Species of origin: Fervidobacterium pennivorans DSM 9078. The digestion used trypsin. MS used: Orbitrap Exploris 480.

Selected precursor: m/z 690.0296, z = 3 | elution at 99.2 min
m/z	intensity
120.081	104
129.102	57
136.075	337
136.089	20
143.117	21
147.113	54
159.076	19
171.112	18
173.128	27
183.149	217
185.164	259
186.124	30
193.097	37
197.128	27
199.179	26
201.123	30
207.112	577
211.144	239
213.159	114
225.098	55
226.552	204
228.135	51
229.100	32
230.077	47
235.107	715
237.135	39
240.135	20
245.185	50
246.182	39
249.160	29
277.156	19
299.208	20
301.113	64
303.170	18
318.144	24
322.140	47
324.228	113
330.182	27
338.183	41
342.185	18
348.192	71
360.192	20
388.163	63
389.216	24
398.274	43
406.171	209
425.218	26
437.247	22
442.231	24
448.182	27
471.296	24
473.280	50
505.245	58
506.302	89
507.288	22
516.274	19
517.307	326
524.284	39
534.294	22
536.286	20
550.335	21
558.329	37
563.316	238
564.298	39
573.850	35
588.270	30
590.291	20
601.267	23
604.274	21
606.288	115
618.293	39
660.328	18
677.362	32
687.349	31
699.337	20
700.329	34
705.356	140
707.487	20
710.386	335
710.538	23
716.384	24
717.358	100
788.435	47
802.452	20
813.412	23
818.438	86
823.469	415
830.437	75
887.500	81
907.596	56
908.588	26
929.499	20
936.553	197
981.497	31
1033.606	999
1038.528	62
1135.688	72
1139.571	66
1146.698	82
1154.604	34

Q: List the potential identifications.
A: VINDAFGIVTGYLVTVHSY
Conf.: 0.99
Competing matches: none found

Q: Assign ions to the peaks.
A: immonium F at 120.081, immonium Y at 136.075, a2 at 185.164, b2 at 213.159, a3 at 299.208, internal-NDA at 301.113, internal-TGY at 322.140, internal-TVH at 338.183, y3-H2O at 388.163, internal-AFGI at 389.216, y3 at 406.171, internal-VTVH at 437.247, b4 at 442.231, internal-NDAF at 448.182, y4 at 505.245, y5-H2O at 588.270, y5 at 606.288, b6 at 660.328, y6-H2O at 687.349, b7-H2O at 699.337, b7-NH3 at 700.329, y6 at 705.356, b7 at 717.358, b8-NH3 at 813.412, y7 at 818.438, b8 at 830.437, b9 at 929.499, y8 at 981.497, y9 at 1038.528, y10 at 1139.571

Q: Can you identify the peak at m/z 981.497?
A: m/z 981.497 is labelled y8, which refers to the last 8 residues (YLVTVHSY), charge 1+.